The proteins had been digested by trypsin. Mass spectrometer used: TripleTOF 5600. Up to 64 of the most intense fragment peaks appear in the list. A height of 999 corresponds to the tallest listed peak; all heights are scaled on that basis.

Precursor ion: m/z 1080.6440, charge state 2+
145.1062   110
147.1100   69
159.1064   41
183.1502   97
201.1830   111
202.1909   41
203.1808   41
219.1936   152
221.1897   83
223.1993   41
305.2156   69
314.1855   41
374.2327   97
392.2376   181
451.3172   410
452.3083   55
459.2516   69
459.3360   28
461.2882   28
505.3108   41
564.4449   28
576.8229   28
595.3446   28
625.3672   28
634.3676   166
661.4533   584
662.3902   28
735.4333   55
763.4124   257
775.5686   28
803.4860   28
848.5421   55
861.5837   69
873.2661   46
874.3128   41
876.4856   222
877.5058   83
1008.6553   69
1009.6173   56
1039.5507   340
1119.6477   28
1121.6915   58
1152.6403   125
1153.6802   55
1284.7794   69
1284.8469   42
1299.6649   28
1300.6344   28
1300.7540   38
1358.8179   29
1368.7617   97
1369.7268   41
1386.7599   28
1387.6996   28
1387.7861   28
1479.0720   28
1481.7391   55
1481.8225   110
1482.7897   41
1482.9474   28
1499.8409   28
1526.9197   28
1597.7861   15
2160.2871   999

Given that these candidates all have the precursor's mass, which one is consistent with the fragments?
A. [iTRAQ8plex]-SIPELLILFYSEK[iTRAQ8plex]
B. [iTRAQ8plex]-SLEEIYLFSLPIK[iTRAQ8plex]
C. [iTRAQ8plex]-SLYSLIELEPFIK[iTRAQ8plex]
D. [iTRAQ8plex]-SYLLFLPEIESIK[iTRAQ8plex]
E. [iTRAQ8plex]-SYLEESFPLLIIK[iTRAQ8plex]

Selected: B, [iTRAQ8plex]-SLEEIYLFSLPIK[iTRAQ8plex].

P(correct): 99%
Peaks accounted for:
mz,ion
392.2376,b1
451.3172,y1
634.3676,b3
661.4533,y3
763.4124,b4
861.5837,y5
876.4856,b5
1008.6553,y6
1039.5507,b6
1152.6403,b7
1284.7794,y8
1368.7617,b9-H2O
1386.7599,b9
1481.8225,b10-H2O
1499.8409,b10
1526.9197,y10